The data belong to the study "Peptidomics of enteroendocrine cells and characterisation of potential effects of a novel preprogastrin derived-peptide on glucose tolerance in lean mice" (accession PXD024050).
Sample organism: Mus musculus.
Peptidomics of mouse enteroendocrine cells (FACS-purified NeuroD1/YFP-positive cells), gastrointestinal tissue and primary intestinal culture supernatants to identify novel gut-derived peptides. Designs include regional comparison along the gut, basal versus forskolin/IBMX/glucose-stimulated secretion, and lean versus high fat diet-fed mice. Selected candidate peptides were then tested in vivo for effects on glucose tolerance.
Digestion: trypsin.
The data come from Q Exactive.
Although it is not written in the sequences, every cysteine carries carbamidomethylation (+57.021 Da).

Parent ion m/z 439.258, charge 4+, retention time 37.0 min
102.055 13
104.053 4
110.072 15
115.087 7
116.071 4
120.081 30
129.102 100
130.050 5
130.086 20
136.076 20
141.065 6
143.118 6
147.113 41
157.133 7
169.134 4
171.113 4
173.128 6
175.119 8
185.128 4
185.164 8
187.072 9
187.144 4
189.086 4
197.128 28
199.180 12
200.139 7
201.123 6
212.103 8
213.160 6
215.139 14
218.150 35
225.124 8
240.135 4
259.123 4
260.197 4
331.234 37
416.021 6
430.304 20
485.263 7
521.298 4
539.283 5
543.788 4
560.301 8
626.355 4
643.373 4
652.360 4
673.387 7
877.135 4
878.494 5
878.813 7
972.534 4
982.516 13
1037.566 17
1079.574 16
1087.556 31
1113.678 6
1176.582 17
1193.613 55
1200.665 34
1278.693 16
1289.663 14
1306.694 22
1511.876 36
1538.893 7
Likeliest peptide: ELGEKLSKDPNIVIAK, probable, 90%
PTMs: none; Monoisotopic mass: 1752.9985 Da; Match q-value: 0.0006; From protein: Protein disulfide-isomerase A3 (Pdia3, P27773); Location: 418-433; Protein's organism: Mus musculus; Precursor neutral mass: 1753.003 Da; Residues whose order the peaks leave open: E1-L2, G3-I12
Explained peaks: 147.113 y1, 218.150 y2, 331.234 y3, 430.304 y4, 1511.876 y14, 129.102 y1-H2O, 130.086 y1-NH3, 200.139 y2-H2O, 201.123 y2-NH3, 225.124 b2-H2O, 539.283 b5-H2O, 652.360 b6-H2O, 982.516 b9-H2O, 1079.574 b10-H2O, 1193.613 b11-H2O, 1306.694 b12-H2O, 102.055 a1, 215.139 a2